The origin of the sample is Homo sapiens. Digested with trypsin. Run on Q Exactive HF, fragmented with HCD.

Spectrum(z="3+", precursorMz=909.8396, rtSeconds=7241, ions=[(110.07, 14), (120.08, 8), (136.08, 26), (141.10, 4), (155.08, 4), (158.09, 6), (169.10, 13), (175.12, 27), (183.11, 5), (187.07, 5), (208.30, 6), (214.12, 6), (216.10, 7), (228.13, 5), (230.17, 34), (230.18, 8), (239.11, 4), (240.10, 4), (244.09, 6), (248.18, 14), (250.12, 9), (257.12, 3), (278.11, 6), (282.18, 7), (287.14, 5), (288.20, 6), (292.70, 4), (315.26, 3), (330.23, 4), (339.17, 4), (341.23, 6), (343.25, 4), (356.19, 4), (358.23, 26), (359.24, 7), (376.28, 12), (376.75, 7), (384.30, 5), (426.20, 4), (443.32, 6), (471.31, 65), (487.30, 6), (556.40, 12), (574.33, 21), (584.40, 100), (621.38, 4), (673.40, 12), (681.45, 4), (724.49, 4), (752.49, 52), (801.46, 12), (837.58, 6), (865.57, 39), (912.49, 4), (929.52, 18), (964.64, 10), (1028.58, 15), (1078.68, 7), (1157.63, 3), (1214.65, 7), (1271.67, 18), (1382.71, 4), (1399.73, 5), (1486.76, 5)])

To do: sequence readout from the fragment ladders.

A neutral mass of 2726.497 Da follows from the precursor at m/z 909.8396 with charge 3+.

The y ions, taken from the C-terminus, build up from water plus a proton (19.018):
y1 175.12: +156.10 = R
y2 288.20: +113.08 = L/I
y3 359.24: +71.04 = A
y4 487.30: +128.06 = Q
y5 574.33: +87.03 = S
y6 673.40: +99.07 = V
y7 801.46: +128.06 = Q
y8 929.52: +128.06 = Q
y9 1028.58: +99.06 = V
y10 1157.63: +129.05 = E
y11 1214.65: +57.02 = G
y12 1271.67: +57.02 = G
y13 1399.73: +128.06 = Q
y14 1486.76: +87.03 = S
Interval from the last y ion to the full peptide (MH+): 1240.74 = a gap, left open

Stepping through the b ions from the N-terminus, beginning from a proton (1.007):
b1 358.23: +357.22 = Q with the terminal +229.16
b2 471.31: +113.08 = L/I
b3 584.40: +113.09 = L/I
b4 681.45: +97.05 = P
b5 752.49: +71.04 = A
b6 865.57: +113.08 = L/I
b7 964.64: +99.07 = V
b8 1078.68: +114.04 = N

Across the two ladders, b 1078.68 to the complement of y 1486.76: 163.07 = Y

The matched peptide is [+229.1629]-QLIPALVNYSQGGEVQQVSQAIR, calculated mass 2726.492 Da. Note that the steps do not separate L from I.

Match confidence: 99%
Peak labels: 175.12 (y1); 288.20 (y2); 359.24 (y3); 487.30 (y4); 574.33 (y5); 673.40 (y6); 801.46 (y7); 929.52 (y8); 1028.58 (y9); 1157.63 (y10); 1214.65 (y11); 1271.67 (y12); 1399.73 (y13); 1486.76 (y14); 358.23 (b1); 471.31 (b2); 584.40 (b3); 681.45 (b4); 752.49 (b5); 865.57 (b6); 964.64 (b7); 1078.68 (b8); 158.09 (y1-NH3); 341.23 (y3-H2O); 912.49 (y8-NH3); 1382.71 (y13-NH3); 330.23 (a1); 443.32 (a2); 556.40 (a3); 724.49 (a5); 837.58 (a6); 141.10 (internal-PA-CO); 169.10 (internal-PA); 187.07 (internal-GE); 214.12 (internal-VN); 216.10 (internal-SQ); 228.13 (internal-VQ); 244.09 (internal-GGE); 250.12 (internal-NY-CO); 257.12 (internal-QQ); 278.11 (internal-NY); 282.18 (internal-IPA); 287.14 (internal-SQA); 356.19 (internal-VQQ); 136.08 (Y immonium); 230.17 (intact tag)